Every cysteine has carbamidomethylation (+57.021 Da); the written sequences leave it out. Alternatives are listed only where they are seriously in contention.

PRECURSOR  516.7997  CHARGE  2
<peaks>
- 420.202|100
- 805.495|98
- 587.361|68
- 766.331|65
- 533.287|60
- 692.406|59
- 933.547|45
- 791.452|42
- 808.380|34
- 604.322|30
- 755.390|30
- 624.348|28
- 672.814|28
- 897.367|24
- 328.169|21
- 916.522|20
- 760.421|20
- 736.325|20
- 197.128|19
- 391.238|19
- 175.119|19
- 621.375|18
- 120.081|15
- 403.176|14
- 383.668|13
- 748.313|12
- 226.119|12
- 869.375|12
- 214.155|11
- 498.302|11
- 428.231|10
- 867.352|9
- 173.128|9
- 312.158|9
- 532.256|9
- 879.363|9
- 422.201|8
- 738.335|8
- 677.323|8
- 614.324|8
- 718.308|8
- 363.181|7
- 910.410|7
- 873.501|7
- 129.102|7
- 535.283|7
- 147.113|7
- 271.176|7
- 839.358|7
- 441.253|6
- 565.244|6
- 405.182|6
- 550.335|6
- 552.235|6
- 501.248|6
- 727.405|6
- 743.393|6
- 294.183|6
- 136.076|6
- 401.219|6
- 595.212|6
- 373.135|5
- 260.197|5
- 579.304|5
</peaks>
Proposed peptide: QIGFPVMIK
ID confidence: 0.99
Could also be: none
Modifications: none; Chemical formula: C49H81N11O11S
Interpreted peaks: 120.08 imm. F, 129.10 y1-H2O, 147.11 y1, 214.16 a2, 260.20 y2, 271.18 a3, 294.18 y5++, 328.17 int. PVM, 391.24 y3, 401.22 int. GFPV, 428.23 b4-H2O, 441.25 int. PVMI, 587.36 y5, 624.35 b6-H2O, 755.39 b7-H2O, 791.45 y7

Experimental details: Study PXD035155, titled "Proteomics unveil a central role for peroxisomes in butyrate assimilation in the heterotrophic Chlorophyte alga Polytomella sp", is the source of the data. Biological source: Polytomella sp. SAG 198.80. Conditions of this sample: strain: SAG 198.80; material: cells; medium: HBP medium with butyrate (1 gC/L); time: exponential growth phase. Cleavage enzyme: trypsin. Recorded on Q Exactive HF.